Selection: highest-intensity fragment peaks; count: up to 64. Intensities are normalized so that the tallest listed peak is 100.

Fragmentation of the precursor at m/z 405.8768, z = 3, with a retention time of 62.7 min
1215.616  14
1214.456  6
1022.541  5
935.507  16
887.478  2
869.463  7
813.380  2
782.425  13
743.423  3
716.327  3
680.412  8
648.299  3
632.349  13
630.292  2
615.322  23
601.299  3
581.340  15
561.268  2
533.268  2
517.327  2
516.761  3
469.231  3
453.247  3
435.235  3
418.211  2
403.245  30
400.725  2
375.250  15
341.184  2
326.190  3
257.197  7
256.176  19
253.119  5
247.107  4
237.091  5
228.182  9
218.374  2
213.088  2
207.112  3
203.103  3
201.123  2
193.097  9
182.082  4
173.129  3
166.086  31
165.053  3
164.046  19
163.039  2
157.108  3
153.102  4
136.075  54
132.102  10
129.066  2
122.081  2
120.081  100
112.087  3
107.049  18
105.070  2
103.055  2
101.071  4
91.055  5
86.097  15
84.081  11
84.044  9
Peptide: RVFPDKGYSF
Confidence: near certain, 99%
Alternative assignments: none found
Explained intensity: 60%
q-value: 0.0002
From protein: Cytotoxic granule associated RNA binding protein TIA1 (TIA1, P31483)
Protein's organism: Homo sapiens
Residues whose order the peaks leave open: R1-V2
Labelled peaks: 166.086 (y1); 253.119 (y2); 601.299 (y5); 716.327 (y6); 813.380 (y7); 256.176 (b2); 403.245 (b3); 615.322 (b5); 743.423 (b6); 400.725 (b7++); 120.081 (b2-NH3++); 782.425 (b7-H2O); 516.761 (b9-H2O++); 228.182 (a2); 375.250 (a3); 1215.616 (prec); 213.088 (int PD); 341.184 (int PDK); 561.268 (int PDKGY); 648.299 (int PDKGYS); 84.081 (K-NH3 immonium); 112.087 (R-NH3 immonium); 136.075 (Y immonium)

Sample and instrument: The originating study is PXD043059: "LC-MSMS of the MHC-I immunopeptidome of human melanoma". The biological source of the sample is Homo sapiens. The sample: extract: MHC class I immunoprecipitated peptides. The peptides were measured without protease digestion. Instrument: orbitrap.